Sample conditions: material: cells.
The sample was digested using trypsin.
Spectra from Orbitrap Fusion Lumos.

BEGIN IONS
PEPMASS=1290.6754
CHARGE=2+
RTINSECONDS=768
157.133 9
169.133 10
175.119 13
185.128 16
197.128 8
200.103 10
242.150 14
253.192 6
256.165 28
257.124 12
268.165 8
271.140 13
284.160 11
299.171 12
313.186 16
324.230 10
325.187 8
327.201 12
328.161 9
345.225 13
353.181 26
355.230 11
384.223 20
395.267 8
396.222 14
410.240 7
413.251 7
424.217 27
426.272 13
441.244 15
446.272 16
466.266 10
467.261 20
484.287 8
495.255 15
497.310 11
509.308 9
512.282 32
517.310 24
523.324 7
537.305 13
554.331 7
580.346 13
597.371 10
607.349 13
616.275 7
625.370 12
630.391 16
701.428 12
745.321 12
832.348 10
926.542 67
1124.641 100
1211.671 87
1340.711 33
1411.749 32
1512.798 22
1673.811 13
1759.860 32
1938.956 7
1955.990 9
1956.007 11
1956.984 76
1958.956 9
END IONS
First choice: ALAAQGLPVSC(+57.02)TAESPTPQALATGIR 0.99
Mods: carbamidomethylation on C11
Molecular formula: C110H186N32O37S
Calculated monoisotopic mass: 2579.3377 Da
Precursor error: -0.6 ppm
Cleavages seen: 18 of 25
Observed mass: 2579.336 Da
Residues the ladder does not order: A1-L2, Q5-G6, P8-V9, S10-C11, P16-T17, P18-Q19, G24-I25
Marked peaks:
175.119 → y1
345.225 → y3
446.272 → y4
517.310 → y5
630.391 → y6
701.428 → y7
926.542 → y9
1124.641 → y11
1211.671 → y12
1340.711 → y13
1411.749 → y14
1512.798 → y15
1759.860 → y17
1955.990 → y19
185.128 → b2
256.165 → b3
327.201 → b4
512.282 → b6
625.370 → b7
1938.956 → y19-NH3
495.255 → b6-NH3
607.349 → b7-H2O
157.133 → a2
484.287 → a6
597.371 → a7
169.133 → int PV-CO
197.128 → int PV
200.103 → int AQ
257.124 → int AQG
268.165 → int GLP
271.140 → int AAQ
284.160 → int PVS
299.171 → int QGL
313.186 → int QAL
328.161 → int AAQG
384.223 → int LAAQ
396.222 → int QGLP
410.240 → int PQAL
424.217 → int PTPQ
616.275 → int PVSC(+57.02)TA